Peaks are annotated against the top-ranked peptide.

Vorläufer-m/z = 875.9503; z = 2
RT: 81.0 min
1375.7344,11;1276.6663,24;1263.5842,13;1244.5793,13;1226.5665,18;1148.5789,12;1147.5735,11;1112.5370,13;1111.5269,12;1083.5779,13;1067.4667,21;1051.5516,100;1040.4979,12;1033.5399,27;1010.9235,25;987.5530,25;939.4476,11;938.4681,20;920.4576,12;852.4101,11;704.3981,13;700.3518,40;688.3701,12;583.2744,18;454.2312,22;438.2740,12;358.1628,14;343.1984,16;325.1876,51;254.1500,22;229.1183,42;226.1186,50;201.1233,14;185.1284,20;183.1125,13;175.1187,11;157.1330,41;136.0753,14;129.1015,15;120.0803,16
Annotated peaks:
m/z 700.3518: y(6)
m/z 704.3981: b(6)
m/z 938.4681: b(8) +M[+15.9949]S
m/z 1051.5516: b(9) +L
m/z 1276.6663: b(11) +PQ
m/z 1375.7344: b(12) +V
m/z 688.3701: b(12)^2+
m/z 229.1183: y(2)-H2O
m/z 358.1628: y(3)-H2O
m/z 183.1125: b(2)-NH3
m/z 920.4576: b(8)-H2O
m/z 987.5530: b(9)-CH4SO
m/z 1033.5399: b(9)-H2O
m/z 325.1876: int(PQV)
m/z 438.2740: int(LPQV)
m/z 454.2312: int(PQVE)
m/z 583.2744: int(PQVEE)
m/z 136.0753: imm Y
Interpretation: KAVYELM[+15.9949]SLPQVEEV (90%)
Modified residues: oxidation on M7 | Theoretical neutral mass: 1749.8859 Da | Mass error: +0.1 ppm | Share of listed intensity explained: 55% | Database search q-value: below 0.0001 | Protein's organism: Pisum sativum | Neutral mass: 1749.886 Da | Order taken from the database: K1-L6, M7-S8, P10-Q11, E13-V15

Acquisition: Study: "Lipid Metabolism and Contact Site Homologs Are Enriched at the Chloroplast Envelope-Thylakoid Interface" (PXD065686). In terms of species, the sample is from Lathyrus oleraceus. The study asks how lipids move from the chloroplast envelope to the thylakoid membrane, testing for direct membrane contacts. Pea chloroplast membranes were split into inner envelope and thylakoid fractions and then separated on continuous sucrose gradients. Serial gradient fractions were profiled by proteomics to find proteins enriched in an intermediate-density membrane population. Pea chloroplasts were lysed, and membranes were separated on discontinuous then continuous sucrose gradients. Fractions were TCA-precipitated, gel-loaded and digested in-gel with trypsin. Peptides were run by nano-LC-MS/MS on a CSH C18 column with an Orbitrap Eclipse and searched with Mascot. Experimental condition: material: chloroplast membrane fraction; extract: sucrose gradient membrane fraction, in-gel tryptic digest. Enzymatic digestion was performed using trypsin. These spectra were measured on Orbitrap Eclipse.